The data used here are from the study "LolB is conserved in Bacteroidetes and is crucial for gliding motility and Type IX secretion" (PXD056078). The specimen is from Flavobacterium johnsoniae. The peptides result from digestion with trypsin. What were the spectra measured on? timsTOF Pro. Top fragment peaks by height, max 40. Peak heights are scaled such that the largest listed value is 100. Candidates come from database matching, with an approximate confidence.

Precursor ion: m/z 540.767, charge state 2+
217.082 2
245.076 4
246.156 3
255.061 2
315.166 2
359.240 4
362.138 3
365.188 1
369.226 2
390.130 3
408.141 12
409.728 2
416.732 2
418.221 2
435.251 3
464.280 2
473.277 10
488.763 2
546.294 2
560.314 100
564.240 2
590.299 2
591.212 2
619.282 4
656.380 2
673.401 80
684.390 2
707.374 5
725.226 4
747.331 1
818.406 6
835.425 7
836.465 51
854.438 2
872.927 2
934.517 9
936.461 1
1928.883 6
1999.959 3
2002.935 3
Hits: {"DEYISNIAR": "confident"}
PTMs: none | Elemental formula: C46H73N13O17 | Monoisotopic mass: 1079.5247 Da | Intensity explained: 77% | Bond coverage: 6 of 8 | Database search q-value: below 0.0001 | Residues whose order the peaks leave open: D1-E2, A8-R9
Peak labels:
217.082 2 a2
245.076 4 b2
246.156 3 y2
255.061 2 n/a
315.166 2 int. ISN
359.240 4 y3
362.138 3 n/a
365.188 1 n/a
369.226 2 n/a
390.130 3 b3-18
408.141 12 b3
409.728 2 y7-18^2
416.732 2 n/a
418.221 2 n/a
435.251 3 n/a
464.280 2 n/a
473.277 10 y4
488.763 2 n/a
546.294 2 n/a
560.314 100 y5
564.240 2 n/a
590.299 2 n/a
591.212 2 n/a
619.282 4 n/a
656.380 2 y6-17
673.401 80 y6
684.390 2 n/a
707.374 5 n/a
725.226 4 n/a
747.331 1 n/a
818.406 6 n/a
835.425 7 n/a
836.465 51 y7
854.438 2 n/a
872.927 2 n/a
934.517 9 n/a
936.461 1 n/a
1928.883 6 n/a
1999.959 3 n/a
2002.935 3 n/a